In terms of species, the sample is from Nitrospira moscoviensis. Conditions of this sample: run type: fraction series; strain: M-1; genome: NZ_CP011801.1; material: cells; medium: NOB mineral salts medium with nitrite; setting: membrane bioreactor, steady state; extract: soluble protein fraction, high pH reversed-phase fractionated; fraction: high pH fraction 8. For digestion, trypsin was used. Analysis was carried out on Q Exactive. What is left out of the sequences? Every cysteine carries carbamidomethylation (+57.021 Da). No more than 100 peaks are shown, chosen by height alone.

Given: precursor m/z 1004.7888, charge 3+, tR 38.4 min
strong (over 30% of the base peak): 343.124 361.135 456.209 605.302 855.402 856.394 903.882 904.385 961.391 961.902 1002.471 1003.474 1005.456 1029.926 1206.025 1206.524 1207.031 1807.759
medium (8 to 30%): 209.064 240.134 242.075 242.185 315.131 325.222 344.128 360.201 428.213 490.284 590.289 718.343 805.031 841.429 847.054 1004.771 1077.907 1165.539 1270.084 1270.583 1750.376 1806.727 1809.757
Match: DSGTIKPAAIHN[+0.9840]GEGTCHYFHQTENAR
Match probability: 98%
Mods: deamidation on N12
Formula: C127H190N40O44S
Calculated monoisotopic mass: 3011.3580 Da
Intensity explained: 76%
Bond coverage: 13 of 26
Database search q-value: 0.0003
Protein: Putative Nitrite oxidoreductase, alpha subunit (NITMOv2_4538, A0A0K2GJY5)
Location: 515-541
Order not fixed by the main ion series: D1-T4, P7-A9, G13-H18, T23-E24, N25-R27
Ions assigned:
240.134,internal PAA
242.075,b3-H2O
242.185,internal IK
315.131,internal ENA
343.124,b4-H2O
344.128,b4-H2O M+1
360.201,y3
361.135,b4
428.213,y7²⁺
456.209,b5-H2O
590.289,y5
605.302,internal PAAIHN[+0.9840]
718.343,y6
841.429,b9
855.402,y7
903.882,y15²⁺
904.385,y15²⁺ M+1
961.391,y16²⁺
1002.471,y8
1003.474,y8 M+1
1029.926,y17²⁺
1165.539,y9
1206.025,y21²⁺
1206.524,y21²⁺ M+1
1207.031,y21²⁺ M+2
1270.084,y22²⁺
1270.583,y22²⁺ M+1
1806.727,y15